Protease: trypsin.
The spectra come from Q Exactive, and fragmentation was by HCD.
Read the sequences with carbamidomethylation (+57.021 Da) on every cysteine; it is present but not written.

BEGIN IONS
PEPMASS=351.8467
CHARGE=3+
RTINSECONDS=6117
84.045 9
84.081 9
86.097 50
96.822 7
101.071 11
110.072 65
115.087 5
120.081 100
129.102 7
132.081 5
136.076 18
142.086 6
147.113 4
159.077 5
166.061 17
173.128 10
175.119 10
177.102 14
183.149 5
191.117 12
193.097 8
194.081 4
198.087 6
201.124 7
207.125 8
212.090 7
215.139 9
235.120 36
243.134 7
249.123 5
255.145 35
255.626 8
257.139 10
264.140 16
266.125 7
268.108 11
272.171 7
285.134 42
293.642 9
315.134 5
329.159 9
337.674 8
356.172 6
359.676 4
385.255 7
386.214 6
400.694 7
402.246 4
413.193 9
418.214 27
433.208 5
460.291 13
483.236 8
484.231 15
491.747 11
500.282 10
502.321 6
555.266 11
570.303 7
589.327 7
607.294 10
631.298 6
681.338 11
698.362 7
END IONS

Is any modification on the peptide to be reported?
Nope.

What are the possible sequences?
AFHQAFPHV 99%

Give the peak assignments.
y2 (255.145), y5 (570.303), y6 (698.362), y7++ (418.214), y8++ (491.747), b3 (356.172), b4 (484.231), b5 (555.266), y6-NH3 (681.338), y8-NH3++ (483.236), a2 (191.117), internal-FHQ (413.193), Q-NH3 immonium (84.045), Q immonium (101.071), H immonium (110.072), F immonium (120.081)

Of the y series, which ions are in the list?
y2, y5, y6, y7 and y8.